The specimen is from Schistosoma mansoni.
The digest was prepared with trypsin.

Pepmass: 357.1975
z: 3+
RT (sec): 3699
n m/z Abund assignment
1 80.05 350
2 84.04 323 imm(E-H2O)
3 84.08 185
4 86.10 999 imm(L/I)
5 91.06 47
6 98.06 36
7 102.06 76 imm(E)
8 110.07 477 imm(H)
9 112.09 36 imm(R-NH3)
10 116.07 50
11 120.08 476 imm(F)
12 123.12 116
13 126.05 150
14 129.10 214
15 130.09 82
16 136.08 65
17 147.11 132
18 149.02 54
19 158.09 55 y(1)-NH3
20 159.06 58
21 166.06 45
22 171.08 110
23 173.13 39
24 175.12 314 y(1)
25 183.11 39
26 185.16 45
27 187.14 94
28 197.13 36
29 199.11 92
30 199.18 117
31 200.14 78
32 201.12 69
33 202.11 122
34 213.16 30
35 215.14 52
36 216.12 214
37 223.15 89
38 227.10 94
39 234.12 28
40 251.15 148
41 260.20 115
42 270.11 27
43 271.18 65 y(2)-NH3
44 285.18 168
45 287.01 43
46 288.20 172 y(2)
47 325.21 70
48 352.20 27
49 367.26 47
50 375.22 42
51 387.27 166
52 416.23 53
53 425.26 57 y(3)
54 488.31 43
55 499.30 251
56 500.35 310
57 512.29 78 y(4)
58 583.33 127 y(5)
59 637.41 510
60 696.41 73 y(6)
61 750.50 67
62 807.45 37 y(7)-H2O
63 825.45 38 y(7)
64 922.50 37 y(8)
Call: FPELASHLR
Assignment confidence: 99%
Modified residues: none; Molecular formula: C49H76N14O13; Calculated mass: 1068.5716 Da; Bonds covered: 8 of 8; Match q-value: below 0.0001; Order taken from the database: none